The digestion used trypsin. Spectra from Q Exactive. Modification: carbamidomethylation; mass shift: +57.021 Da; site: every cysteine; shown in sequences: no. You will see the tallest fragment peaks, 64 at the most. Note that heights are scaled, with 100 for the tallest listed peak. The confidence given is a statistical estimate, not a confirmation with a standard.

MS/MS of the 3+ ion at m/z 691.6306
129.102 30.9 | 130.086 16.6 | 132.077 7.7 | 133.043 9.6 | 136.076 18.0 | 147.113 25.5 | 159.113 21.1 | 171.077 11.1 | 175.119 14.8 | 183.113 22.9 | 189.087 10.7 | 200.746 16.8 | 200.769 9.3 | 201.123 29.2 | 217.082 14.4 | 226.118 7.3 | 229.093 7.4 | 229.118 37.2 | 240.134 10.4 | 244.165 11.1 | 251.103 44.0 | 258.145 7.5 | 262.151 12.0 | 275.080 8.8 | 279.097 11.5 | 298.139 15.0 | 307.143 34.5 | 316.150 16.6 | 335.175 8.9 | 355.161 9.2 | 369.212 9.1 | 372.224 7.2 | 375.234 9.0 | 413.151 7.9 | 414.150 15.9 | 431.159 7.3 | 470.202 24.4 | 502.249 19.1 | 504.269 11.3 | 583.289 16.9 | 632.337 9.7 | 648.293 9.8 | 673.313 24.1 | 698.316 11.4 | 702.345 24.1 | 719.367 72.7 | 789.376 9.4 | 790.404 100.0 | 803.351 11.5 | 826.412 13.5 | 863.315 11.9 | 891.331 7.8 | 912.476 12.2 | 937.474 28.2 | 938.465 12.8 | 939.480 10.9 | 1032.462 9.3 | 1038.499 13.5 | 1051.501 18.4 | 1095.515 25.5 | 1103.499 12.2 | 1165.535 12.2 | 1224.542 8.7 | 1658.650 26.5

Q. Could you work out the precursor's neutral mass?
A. Evaluating 3 × (m/z − 1.00728) gives 2071.870 Da.

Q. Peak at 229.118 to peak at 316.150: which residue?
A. The gap amounts to 87.032; the matching residue is serine (S) at residue mass 87.032.

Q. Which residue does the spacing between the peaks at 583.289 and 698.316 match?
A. That is a gap of 115.027, so it matches aspartate (D) (residue mass 115.027).

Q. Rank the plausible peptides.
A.
1. LDSVNCCEGPDKDIYCK (0.99)

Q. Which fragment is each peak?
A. 129.10 y1-H2O, 130.09 y1-NH3, 133.04 Imm-C(cam), 136.08 Imm-Y, 147.11 y1, 201.12 a2, 229.12 b2, 298.14 b3-H2O, 307.14 y2, 316.15 b3, 470.20 y3, 583.29 y4, 698.32 y5, 826.41 y6, 1038.50 y8, 1095.52 y9, 1224.54 y10, 1658.65 y13

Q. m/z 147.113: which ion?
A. The peak at m/z 147.113 is the ion y1, which here means the last residue (K), charge 1+.

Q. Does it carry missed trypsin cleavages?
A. 1 found, after K12.